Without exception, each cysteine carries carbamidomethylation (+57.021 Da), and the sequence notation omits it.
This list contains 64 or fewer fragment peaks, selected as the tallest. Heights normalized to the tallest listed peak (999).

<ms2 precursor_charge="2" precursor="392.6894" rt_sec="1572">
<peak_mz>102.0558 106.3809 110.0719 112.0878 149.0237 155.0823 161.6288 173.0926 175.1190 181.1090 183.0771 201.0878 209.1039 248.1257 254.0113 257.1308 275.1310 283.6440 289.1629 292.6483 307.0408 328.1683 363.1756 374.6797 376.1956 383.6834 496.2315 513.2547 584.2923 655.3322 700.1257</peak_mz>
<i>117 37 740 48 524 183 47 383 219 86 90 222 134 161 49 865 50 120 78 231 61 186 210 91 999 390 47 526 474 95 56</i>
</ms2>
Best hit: EAAHSNR 0.99
Mods: none
Mass error: +2.4 ppm
Bond coverage: 6 of 6
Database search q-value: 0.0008
Source protein: Delta-1-pyrroline-5-carboxylate synthase (ALDH18A1, P54886)
Location: 508-514
Measured neutral mass: 783.364 Da
Fragment annotation:
376.1956 → y(3)
257.1308 → y(4) 2+
110.0719 → immonium H
513.2547 → y(4)
584.2923 → y(5)
383.6834 → precursor-H2O 2+
173.0926 → a(2)
292.6483 → y(5) 2+
201.0878 → b(2)
175.1190 → y(1)
328.1683 → y(6) 2+
248.1257 → y(4)-H2O 2+
209.1039 → int AH
283.6440 → y(5)-H2O 2+
102.0558 → a(1)
655.3322 → y(6)
183.0771 → b(2)-H2O
181.1090 → int AH-CO
289.1629 → y(2)
112.0878 → immonium R-NH3
496.2315 → y(4)-NH3

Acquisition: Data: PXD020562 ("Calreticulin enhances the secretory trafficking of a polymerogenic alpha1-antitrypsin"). Sample source (organism): Homo sapiens. The digest was prepared with trypsin. For these spectra the fragmentation method was HCD.